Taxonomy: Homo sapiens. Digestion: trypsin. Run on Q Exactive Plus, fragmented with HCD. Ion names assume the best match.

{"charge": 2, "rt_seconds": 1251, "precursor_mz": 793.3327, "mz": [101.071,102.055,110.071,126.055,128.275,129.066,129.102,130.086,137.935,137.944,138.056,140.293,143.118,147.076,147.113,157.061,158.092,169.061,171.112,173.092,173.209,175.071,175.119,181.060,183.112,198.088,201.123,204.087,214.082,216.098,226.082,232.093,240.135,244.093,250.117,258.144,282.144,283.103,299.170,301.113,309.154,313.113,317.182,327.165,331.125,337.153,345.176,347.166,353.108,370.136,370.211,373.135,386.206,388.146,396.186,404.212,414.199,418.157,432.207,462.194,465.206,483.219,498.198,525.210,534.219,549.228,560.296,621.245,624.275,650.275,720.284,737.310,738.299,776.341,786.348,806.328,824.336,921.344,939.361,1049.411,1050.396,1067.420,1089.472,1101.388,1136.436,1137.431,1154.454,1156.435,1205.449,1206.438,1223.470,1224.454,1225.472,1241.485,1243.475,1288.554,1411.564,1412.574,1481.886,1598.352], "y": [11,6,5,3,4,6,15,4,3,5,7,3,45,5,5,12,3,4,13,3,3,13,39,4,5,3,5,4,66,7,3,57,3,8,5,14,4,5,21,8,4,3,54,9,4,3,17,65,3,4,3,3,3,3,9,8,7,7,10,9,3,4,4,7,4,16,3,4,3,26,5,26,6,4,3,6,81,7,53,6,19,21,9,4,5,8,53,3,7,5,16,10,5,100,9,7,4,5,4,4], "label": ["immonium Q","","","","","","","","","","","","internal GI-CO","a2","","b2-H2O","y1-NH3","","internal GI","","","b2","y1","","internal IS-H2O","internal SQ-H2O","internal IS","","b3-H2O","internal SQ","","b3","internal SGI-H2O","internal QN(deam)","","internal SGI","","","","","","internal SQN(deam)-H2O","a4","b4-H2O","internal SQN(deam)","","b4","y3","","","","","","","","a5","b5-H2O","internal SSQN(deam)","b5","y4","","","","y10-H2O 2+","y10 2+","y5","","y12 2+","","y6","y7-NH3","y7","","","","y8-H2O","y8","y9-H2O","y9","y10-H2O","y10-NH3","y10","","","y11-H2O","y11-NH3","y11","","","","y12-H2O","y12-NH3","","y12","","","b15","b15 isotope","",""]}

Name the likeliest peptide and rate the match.
SSGISSQN(deam)SSTSDGDR
P(correct): 99%

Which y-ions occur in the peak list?
y1, y3, y4, y5, y6, y7, y8, y9, y10, y11 and y12.

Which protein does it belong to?
CDKN2A-interacting protein (CDKN2AIP, Q9NXV6), residues 193 to 208.

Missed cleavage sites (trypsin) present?
Count: 0.

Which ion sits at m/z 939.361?
The peak at m/z 939.361 belongs to y9, i.e. the last 9 residues (NSSTSDGDR), charge 1+.